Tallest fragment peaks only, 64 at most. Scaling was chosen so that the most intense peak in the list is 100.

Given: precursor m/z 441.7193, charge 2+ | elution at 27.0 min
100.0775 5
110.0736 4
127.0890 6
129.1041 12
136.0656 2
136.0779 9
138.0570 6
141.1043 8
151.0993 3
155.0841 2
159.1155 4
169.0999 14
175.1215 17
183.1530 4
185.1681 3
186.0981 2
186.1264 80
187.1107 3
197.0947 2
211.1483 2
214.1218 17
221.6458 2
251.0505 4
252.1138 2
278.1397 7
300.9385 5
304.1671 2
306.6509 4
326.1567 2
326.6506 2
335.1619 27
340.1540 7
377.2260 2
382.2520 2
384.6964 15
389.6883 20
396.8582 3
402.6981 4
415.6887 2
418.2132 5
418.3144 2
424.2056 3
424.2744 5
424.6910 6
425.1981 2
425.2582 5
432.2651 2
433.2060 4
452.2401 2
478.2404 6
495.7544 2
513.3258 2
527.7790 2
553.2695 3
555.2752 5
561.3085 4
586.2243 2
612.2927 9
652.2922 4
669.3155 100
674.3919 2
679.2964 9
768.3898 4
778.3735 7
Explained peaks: 175.1215 is y1; 304.1671 is y2; 418.2132 is y3; 555.2752 is y4; 278.1397 is y4^2; 612.2927 is y5; 306.6509 is y5^2; 669.3155 is y6; 335.1619 is y6^2; 768.3898 is y7; 384.6964 is y7^2; 214.1218 is b2; 652.2922 is y6-NH3; 326.1567 is y6-H2O^2; 326.6506 is y6-NH3^2; 197.0947 is b2-NH3; 186.1264 is a2; 433.2060 is p-NH3^2; 252.1138 is int HN; 110.0736 is H immonium
Match: NVGGHNER (99%)
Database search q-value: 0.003
Peptide ends: one end was not made by the enzyme
Order not shown by the fragments: none

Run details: Sample conditions: material: bacterial cells; medium: meat simulation medium; time: exponential growth phase. Proteolytic enzyme: trypsin. Instrument: Q Exactive HF-X (fragmentation by HCD).